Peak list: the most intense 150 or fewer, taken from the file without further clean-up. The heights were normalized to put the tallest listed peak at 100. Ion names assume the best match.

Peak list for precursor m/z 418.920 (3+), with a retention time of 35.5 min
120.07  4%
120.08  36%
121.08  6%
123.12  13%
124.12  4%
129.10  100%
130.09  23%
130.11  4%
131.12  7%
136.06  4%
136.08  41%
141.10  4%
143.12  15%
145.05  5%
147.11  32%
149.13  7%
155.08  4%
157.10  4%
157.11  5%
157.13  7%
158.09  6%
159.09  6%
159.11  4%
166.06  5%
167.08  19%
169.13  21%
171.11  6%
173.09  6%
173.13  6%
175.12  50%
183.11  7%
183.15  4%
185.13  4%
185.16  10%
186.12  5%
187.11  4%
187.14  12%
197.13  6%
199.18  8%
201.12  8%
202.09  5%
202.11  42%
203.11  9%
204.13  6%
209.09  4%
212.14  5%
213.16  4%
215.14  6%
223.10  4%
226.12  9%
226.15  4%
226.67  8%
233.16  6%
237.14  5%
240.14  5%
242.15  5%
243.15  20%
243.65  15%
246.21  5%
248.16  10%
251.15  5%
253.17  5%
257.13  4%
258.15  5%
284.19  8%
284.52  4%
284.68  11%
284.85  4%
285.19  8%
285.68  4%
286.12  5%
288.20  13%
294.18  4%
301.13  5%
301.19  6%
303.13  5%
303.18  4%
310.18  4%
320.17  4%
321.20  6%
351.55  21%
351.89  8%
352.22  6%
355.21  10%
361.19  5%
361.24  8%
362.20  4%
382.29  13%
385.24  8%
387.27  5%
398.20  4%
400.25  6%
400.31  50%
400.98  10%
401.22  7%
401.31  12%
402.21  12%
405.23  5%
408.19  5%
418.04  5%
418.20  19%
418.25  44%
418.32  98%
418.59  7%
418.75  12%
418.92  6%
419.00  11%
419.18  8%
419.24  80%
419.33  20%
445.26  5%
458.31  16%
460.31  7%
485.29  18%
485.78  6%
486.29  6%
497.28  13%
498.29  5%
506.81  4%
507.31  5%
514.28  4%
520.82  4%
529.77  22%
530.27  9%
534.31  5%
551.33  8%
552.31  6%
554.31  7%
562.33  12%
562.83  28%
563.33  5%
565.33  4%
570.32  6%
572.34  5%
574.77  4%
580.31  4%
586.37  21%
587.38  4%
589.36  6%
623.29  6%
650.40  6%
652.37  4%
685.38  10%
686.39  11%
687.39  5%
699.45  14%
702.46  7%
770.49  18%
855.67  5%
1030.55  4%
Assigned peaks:
mz,ion
157.11,y1-H2O
158.09,y1-NH3
175.12,y1
242.15,b2
288.20,y2
387.27,y3
418.92,p 3+
458.31,y4
507.31,y9 2+
562.33,y10-H2O 2+
562.83,y10-NH3 2+
563.33,y10-NH3 2+ isotope
586.37,y5
587.38,y5 isotope
652.37,b6-NH3
699.45,y6
770.49,y7
Peptide: IQDKAIQAVLR
Posterior probability: 0.99
PTMs: none | Elemental formula: C55H99N17O16 | Calculated monoisotopic mass: 1253.7456 Da | Share of listed intensity explained: 13% | Bond coverage: 8 of 10 | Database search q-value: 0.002 | From protein: Peroxisomal acyl-coenzyme A oxidase 1 (ACOX1, Q15067) | Position in protein: 546-556 | Protein's organism: Homo sapiens | Observed mass: 1253.738 Da

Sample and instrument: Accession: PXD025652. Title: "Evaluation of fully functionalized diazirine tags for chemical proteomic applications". The biological source of the sample is Homo sapiens. enzyme=trypsin. Instrument used: Orbitrap Fusion Lumos. Fragmentation used: HCD.